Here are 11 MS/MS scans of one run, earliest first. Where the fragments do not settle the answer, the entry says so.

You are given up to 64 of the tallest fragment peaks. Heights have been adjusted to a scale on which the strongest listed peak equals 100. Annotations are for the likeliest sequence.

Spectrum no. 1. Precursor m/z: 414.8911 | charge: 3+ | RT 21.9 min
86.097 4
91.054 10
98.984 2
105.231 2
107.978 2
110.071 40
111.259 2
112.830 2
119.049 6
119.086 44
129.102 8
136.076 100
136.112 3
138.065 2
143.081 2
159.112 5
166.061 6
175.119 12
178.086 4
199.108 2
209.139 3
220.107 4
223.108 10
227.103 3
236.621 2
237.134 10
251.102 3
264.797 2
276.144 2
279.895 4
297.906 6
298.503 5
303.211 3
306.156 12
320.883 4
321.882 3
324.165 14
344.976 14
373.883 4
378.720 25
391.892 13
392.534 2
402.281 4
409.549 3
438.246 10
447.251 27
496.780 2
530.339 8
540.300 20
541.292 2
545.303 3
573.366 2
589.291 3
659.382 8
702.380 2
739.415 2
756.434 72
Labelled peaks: 136.076 immonium Y; 756.434 y6; 110.071 immonium H; 447.251 y7(2+); 378.720 y6(2+); 540.300 y9(2+); 324.165 int. SVH; 175.119 y1; 306.156 int. SVH-H2O; 237.134 int. VH; 438.246 y7-H2O(2+); 223.108 a2; 659.382 y5; 530.339 y4; 298.503 y7(3+); 402.281 y3; 251.102 b2; 303.211 y2; 209.139 int. VH-CO; 227.103 int. PE; 496.780 y8(2+); 199.108 int. PE-CO; 739.415 y6-NH3
Suggested sequence: YSVHPEQVKR (prob. 99%)
Elemental formula: C55H87N17O16
From protein: 4-deoxy-L-threo-5-hexosulose-uronate ketol-isomerase (kduI, A0ABM5LXV4)
Taxon: Bacillus atrophaeus

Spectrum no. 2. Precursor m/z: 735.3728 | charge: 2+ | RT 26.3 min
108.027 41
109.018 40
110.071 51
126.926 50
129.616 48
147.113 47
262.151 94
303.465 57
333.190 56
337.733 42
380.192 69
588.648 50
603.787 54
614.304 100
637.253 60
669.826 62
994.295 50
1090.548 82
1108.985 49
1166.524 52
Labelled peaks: 614.304 y11(2+); 1090.548 y10; 380.192 b3; 669.826 y12-H2O(2+); 333.190 y2; 110.071 immonium H; 147.113 y1
Suggested sequence: IEHGEEAKGSVWK (prob. 90%)
Elemental formula: C65H100N18O21
From protein: Lyase (BATR1942_08790, A0ABM5LXT6)
Taxon: Bacillus atrophaeus

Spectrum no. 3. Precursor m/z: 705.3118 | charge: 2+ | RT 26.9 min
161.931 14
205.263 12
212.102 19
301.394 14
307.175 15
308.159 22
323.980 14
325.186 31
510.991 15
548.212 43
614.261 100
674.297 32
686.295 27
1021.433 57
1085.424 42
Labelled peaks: 1021.433 y10-CH4SO; 1085.424 y10; 325.186 b3; 308.159 b3-NH3; 212.102 b2; 307.175 b3-H2O
Suggested sequence: NPIGSENM[Oxidation]TGM[Oxidation]AR (prob. 60%)

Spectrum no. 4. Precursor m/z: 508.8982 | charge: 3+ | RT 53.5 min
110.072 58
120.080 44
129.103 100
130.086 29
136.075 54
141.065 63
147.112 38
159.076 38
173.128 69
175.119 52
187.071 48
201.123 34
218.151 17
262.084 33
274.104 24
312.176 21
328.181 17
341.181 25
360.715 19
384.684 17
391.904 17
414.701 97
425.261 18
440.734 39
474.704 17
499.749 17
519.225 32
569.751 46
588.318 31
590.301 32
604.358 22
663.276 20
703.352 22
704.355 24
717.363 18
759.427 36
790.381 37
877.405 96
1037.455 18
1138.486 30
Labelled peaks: 877.405 y7; 173.128 int. SI-CO; 110.072 immonium H; 136.075 immonium Y; 175.119 y1; 187.071 b2; 569.751 y9(2+); 159.076 a2; 790.381 y6; 201.123 int. SI; 262.084 int. TC[Carbamidomethyl]; 519.225 y8(2+); 588.318 y4; 1138.486 y9; 274.104 b3; 703.352 y5; 312.176 y2; 1037.455 y8; 425.261 y3
Suggested sequence: ADSITC[Carbamidomethyl]SSDYLHR (prob. 99%)
Elemental formula: C62H97N19O24S
From protein: Glycosyltransferase (BATR1942_15665, A0ABM5M1T8)
Taxon: Bacillus atrophaeus

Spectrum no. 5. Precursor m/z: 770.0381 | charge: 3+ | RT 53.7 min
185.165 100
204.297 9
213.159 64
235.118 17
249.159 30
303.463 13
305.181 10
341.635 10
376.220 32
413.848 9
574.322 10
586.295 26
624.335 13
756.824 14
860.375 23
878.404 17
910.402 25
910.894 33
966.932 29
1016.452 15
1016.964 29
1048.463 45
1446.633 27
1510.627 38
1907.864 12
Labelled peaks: 185.165 a2; 213.159 b2; 1048.463 y19(2+); 1510.627 y14; 376.220 b3; 966.932 b17(2+); 1446.633 y14-CH4SO; 910.402 y17(2+); 860.375 y8; 235.118 int. HP; 305.181 y3
Suggested sequence: VLYITAHPHDEATSYSM[Oxidation]ATGK (prob. 90%)
Elemental formula: C101H154N26O34S
From protein: FMN dependent NADH:quinone oxidoreductase (azoR, A0ABM5M1B0)
Taxon: Bacillus atrophaeus

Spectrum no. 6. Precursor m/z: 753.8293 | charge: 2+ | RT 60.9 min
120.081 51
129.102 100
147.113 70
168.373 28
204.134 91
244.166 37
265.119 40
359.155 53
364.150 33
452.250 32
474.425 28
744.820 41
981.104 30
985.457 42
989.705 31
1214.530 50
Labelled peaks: 129.102 y1-H2O; 204.134 y2; 147.113 y1; 120.081 immonium F; 1214.530 y10; 985.457 y8; 744.820 p-H2O(2+); 265.119 a2; 364.150 int. DTF; 452.250 y4
Suggested sequence: EYNDFRDDTFGK (prob. 90%)
Elemental formula: C66H91N17O24
From protein: Glycosyltransferase (BATR1942_08380, A0ABM5LXI7)
Taxon: Bacillus atrophaeus

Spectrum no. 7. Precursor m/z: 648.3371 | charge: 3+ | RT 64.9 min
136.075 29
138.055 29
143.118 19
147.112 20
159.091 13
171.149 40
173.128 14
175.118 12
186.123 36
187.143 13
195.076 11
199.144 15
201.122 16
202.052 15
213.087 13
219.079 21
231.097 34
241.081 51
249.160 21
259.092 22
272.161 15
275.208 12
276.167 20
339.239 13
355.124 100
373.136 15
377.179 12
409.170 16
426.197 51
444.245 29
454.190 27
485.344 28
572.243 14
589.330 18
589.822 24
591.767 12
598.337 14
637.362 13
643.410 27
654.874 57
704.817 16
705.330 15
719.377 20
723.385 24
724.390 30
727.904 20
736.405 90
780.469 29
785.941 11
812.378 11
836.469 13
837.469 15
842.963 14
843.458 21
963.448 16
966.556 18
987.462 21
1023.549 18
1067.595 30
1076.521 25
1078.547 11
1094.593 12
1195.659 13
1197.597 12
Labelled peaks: 355.124 b3-H2O; 736.405 y12(2+); 654.874 y11(2+); 241.081 b2-H2O; 231.097 a2; 1067.595 y9; 136.075 immonium Y; 780.469 y7; 485.344 y4; 643.410 y6; 454.190 b4-H2O; 589.822 y10-NH3(2+); 259.092 b2; 843.458 y14(2+)+i; 147.112 y1; 966.556 y8; 589.330 y10-H2O(2+); 373.136 b3; 598.337 y10(2+); 842.963 y14(2+); 1195.659 y10; 339.239 int. PLK; 159.091 immonium W; 377.179 int. NVY; 275.208 y2; 785.941 y13(2+)
Suggested sequence: EENVYLQTWHGTPLKK (prob. 99%)
Elemental formula: C89H135N23O26
From protein: Teichoic acid biosynthesis protein F (BATR1942_15750, A0ABN3ZDI9)
Taxon: Bacillus atrophaeus

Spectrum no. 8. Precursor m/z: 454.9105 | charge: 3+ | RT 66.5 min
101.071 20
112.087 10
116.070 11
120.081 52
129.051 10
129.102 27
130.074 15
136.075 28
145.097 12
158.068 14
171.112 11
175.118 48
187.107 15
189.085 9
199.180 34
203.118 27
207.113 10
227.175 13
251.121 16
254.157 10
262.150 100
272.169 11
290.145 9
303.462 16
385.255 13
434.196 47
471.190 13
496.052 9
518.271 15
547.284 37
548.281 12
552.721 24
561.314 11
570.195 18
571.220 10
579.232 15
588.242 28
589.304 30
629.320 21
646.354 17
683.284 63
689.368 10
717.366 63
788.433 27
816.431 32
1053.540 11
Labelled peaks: 262.150 y2; 717.366 b6; 120.081 b2-NH3(2+); 175.118 y1; 434.196 y4; 547.284 y5; 816.431 b7; 589.304 b5; 788.433 a7; 629.320 y6-NH3; 101.071 immonium Q; 646.354 y6; 518.271 b4; 171.112 int. LG; 561.314 a5; 689.368 a6; 112.087 immonium R-NH3
Suggested sequence: VRDFAQVLGDSR (prob. 99%)
Elemental formula: C58H95N19O19
From protein: Holliday junction branch migration complex subunit RuvB (ruvB, A0ABM5LZR4)
Taxon: Bacillus atrophaeus

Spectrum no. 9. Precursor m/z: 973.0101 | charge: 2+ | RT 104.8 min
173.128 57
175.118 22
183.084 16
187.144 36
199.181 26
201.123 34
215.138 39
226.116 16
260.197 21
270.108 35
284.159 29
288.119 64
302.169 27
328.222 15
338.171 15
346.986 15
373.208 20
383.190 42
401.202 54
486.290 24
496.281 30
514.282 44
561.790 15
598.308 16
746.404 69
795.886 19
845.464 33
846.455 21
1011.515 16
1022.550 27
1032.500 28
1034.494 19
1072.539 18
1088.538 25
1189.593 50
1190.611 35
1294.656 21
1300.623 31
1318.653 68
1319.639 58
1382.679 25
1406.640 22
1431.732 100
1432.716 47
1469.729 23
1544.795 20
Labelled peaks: 1431.732 y13; 746.404 y7; 1318.653 y12; 288.119 b3; 173.128 int. SI-CO; 401.202 b4; 1189.593 y11; 514.282 b5; 383.190 b4-H2O; 215.138 int. TL; 187.144 int. TL-CO; 270.108 b3-H2O; 201.123 int. SI; 845.464 y8; 1300.623 y12-H2O; 496.281 b5-H2O; 1088.538 y10; 486.290 a5; 260.197 y2; 373.208 a4; 1544.795 y14; 328.222 int. TLI
Suggested sequence: GETLIIETNEVGNDSILK (prob. 99%)
Elemental formula: C83H141N21O32
From protein: Beta-ketoacyl synthase (BATR1942_00930, A0ABM9SYB9)
Taxon: Bacillus atrophaeus

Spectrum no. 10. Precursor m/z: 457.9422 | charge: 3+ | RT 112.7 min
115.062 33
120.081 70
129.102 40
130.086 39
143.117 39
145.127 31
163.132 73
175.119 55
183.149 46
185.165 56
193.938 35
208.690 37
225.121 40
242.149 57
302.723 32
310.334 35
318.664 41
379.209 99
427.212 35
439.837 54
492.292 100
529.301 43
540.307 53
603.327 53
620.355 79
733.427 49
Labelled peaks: 492.292 y4; 379.209 y3; 620.355 y5; 120.081 immonium F; 242.149 b2; 175.119 y1; 603.327 y5-NH3; 540.307 b5; 733.427 y6; 225.121 b2-NH3
Suggested sequence: IQLNAVLQIGFR (prob. 99%)
Elemental formula: C63H106N18O16
From protein: Spore peptidoglycan hydrolase (BATR1942_18690, A0ABN3ZFU9)
Taxon: Bacillus atrophaeus

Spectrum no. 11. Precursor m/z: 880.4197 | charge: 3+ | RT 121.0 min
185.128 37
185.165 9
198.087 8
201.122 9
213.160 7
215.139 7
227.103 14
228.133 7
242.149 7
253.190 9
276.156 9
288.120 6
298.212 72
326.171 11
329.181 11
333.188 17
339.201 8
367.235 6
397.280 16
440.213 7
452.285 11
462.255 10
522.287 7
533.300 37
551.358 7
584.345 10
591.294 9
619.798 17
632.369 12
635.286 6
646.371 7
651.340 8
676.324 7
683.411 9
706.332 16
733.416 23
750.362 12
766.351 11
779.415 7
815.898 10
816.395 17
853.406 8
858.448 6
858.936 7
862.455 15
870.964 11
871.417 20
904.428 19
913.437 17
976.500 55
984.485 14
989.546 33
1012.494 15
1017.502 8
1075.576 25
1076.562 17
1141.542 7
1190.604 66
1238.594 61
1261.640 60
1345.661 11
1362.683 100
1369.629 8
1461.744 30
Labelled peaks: 1238.594 y10; 871.417 b10; 913.437 y7; 619.798 y10(2+); 1012.494 y8; 984.485 b11; 329.181 b4; 326.171 y5(2+); 766.351 y6; 276.156 y2; 651.340 y5; 1369.629 y11; 853.406 b10-H2O; 522.287 y4; 1141.542 y9; 676.324 y11-H2O(2+); 228.133 b3; 288.120 int. TGE
Suggested sequence: GGITGEGAEVIQSAMPEVFDEVFEK (prob. 99%)
Elemental formula: C116H179N27O41S
From protein: Pyrroline-5-carboxylate reductase (BATR1942_04140, A0ABN3ZAI9)
Taxon: Bacillus atrophaeus
Probably mixed in: ALIVTADVNETVSLSAR [z=2] - 185.128 b2; 298.212 b3; 333.188 y3; 397.280 b4; 533.300 y5; 632.369 y6; 733.416 y7; 862.455 y8; 976.500 y9; 1075.576 y10; 1190.604 y11; 1261.640 y12; 1362.683 y13; 1461.744 y14

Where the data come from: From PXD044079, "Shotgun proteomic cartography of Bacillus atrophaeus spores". This one is from Bacillus atrophaeus ATCC 9372. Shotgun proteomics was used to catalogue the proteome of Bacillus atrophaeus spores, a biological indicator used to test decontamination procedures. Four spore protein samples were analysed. Conditions of this sample: strain: ATCC 9372; material: spores; extract: SDS-PAGE single band, trypsin digest. Proteolysis was carried out with trypsin. MS used: Q Exactive HF.